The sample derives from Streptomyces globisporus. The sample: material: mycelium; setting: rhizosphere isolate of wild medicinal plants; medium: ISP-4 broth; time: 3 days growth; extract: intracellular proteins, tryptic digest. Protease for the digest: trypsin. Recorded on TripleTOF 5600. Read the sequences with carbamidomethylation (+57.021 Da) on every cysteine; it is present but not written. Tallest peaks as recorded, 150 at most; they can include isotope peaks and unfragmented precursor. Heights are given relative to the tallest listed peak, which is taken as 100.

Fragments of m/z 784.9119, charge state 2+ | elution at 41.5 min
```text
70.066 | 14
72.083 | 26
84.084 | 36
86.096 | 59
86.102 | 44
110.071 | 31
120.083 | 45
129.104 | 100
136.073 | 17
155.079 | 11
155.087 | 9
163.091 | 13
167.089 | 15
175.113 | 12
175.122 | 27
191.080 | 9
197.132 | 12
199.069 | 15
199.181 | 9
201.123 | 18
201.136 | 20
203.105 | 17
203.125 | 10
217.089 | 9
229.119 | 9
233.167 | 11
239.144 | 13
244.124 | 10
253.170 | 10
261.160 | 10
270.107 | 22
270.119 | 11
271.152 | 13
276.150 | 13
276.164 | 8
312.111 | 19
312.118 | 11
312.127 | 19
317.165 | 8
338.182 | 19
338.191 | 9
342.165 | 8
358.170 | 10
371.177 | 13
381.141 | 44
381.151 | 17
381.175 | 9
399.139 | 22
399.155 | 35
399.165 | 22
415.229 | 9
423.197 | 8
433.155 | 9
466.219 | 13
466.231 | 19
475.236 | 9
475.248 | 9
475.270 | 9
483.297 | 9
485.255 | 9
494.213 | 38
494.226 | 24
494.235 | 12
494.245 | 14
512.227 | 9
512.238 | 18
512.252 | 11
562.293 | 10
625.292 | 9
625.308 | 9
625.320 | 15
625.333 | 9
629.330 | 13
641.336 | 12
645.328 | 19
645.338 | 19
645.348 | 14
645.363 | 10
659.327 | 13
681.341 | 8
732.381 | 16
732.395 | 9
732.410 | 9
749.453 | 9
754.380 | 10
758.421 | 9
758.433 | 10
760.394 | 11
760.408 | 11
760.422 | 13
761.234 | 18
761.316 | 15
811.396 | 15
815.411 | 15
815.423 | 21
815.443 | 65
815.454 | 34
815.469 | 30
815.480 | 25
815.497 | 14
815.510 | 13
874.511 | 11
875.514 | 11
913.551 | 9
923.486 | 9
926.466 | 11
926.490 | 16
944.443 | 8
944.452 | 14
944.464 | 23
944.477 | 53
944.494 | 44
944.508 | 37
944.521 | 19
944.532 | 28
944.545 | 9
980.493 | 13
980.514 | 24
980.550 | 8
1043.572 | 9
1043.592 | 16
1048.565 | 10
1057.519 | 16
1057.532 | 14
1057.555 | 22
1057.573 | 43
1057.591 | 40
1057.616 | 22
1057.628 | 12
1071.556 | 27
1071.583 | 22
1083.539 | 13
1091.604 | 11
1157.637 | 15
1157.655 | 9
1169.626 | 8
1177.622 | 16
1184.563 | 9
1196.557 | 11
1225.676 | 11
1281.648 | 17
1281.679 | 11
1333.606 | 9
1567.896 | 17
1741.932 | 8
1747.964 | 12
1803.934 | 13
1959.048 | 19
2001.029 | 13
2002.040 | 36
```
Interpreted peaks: 175.12: y1 +R, 338.18: y2 +Y, 475.25: y3 +H, 645.35: y5 +GL, 758.43: y6 +L, 815.45: y7 +G, 944.49: y8 +E, 1057.57: y9 +L, 312.12: b3 +[Gln->pyro-Glu]-QAE, 399.16: b4 +S, 512.24: b5 +L, 625.32: b6 +L, 811.40: b8 +EG, 926.49: y8-H2O, 381.14: b4-H2O, 494.23: b5-H2O, 155.08: a2, 86.10: imm(L/I), 110.07: imm(H), 136.07: imm(Y)
ID: [Gln->pyro-Glu]-QAESLLEGLGLHYR [very likely]
Mods: cyclisation to pyroglutamate on the N-terminus | Elemental formula: C70H109N19O22 | Theoretical neutral mass: 1567.7995 Da | Error: +6.2 ppm | Bond coverage: 10 of 13 | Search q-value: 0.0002 | Protein: Serine--tRNA ligase (SGL43_02501, A0ABM9GVE9) | Protein's organism: Streptomyces globisporus | Precursor neutral mass: 1567.809 Da | Residues the ladder does not order: Q1-E3, G10-L11